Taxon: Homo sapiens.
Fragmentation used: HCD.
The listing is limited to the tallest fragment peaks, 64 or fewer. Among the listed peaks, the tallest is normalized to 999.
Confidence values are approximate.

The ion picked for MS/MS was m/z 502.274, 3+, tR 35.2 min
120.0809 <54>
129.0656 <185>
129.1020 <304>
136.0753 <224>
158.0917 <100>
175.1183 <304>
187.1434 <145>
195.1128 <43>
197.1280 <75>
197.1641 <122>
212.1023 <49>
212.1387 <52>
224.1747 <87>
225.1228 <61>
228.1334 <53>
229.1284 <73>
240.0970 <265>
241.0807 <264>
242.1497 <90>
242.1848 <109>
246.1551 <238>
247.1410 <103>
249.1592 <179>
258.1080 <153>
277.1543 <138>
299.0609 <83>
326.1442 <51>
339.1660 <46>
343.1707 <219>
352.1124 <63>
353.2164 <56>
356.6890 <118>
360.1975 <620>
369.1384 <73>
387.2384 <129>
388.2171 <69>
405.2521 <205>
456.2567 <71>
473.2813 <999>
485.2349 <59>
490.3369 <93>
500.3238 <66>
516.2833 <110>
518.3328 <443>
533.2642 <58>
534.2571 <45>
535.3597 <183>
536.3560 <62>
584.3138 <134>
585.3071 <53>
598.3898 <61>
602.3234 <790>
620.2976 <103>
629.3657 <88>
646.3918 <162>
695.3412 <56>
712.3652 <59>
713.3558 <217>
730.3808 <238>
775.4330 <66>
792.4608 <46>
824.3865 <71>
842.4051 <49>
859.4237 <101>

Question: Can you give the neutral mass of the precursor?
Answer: Computed: 1503.800 Da. Method: (m/z − 1.00728) × 3.

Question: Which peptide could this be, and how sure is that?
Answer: KLYLQEQELNAR
ID confidence: very strong, 99%
Other possibilities: -

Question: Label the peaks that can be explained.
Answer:
136.0753,imm(Y)
158.0917,y1-NH3
175.1183,y1
224.1747,b2-H2O
228.1334,LN internal
229.1284,y2-NH3
240.0970,QE-H2O internal
242.1497,LQ internal
242.1848,b2
246.1551,y2
249.1592,LY-CO internal
258.1080,QE internal
277.1543,LY internal
343.1707,y3-NH3
356.6890,y6-H2O++
360.1975,y3
387.2384,b3-H2O
388.2171,b6++
405.2521,b3
456.2567,y4-NH3
473.2813,y4
485.2349,y8-H2O++
490.3369,a4
500.3238,b4-H2O
518.3328,b4
534.2571,YLQE internal
584.3138,y5-H2O
602.3234,y5
629.3657,b5-NH3
646.3918,b5
712.3652,y6-H2O
713.3558,y6-NH3
730.3808,y6
775.4330,b6
842.4051,y7-NH3
859.4237,y7

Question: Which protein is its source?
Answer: Ubiquitin carboxyl-terminal hydrolase 38 (USP38, Q8NB14), residues 985 to 996.

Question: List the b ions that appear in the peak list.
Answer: b2, b3, b4, b5 and b6.

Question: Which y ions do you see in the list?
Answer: y1, y2, y3, y4, y5, y6 and y7.